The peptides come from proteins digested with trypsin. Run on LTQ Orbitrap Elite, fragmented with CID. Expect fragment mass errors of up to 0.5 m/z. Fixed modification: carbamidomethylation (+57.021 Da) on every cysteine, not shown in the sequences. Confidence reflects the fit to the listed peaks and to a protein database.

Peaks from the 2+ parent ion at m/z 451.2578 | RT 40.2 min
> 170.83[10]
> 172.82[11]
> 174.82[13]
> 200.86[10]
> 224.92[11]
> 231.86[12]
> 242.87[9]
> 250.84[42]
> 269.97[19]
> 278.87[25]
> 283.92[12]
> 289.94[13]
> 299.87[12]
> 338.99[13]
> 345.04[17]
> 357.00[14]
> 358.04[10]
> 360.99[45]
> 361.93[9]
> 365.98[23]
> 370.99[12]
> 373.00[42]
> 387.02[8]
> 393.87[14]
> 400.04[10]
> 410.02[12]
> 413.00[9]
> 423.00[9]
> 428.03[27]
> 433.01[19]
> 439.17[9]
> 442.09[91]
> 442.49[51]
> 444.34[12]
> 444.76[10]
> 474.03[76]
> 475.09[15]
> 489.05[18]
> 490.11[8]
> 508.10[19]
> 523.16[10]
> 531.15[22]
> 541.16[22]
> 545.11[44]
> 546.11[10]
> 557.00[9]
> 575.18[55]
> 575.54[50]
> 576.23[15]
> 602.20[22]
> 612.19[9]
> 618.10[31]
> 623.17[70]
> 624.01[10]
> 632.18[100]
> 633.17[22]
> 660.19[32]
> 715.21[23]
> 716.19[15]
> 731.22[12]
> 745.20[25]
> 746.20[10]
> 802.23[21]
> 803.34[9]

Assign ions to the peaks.
m/z 174.82: y1
m/z 269.97: b3
m/z 289.94: y2
m/z 338.99: b4-H2O
m/z 357.00: b4
m/z 360.99: y3
m/z 361.93: y3 M+1
m/z 373.00: y7²⁺
m/z 410.02: b5-H2O
m/z 428.03: b5
m/z 442.09: precursor-H2O²⁺
m/z 474.03: y4
m/z 475.09: y4 M+1
m/z 523.16: b6-H2O
m/z 541.16: b6
m/z 545.11: y5
m/z 546.11: y5 M+1
m/z 612.19: b7
m/z 632.18: y6
m/z 633.17: y6 M+1
m/z 745.20: y7
m/z 746.20: y7 M+1
m/z 802.23: y8
m/z 803.34: y8 M+1

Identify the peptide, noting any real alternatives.
VGLSALADR (99%)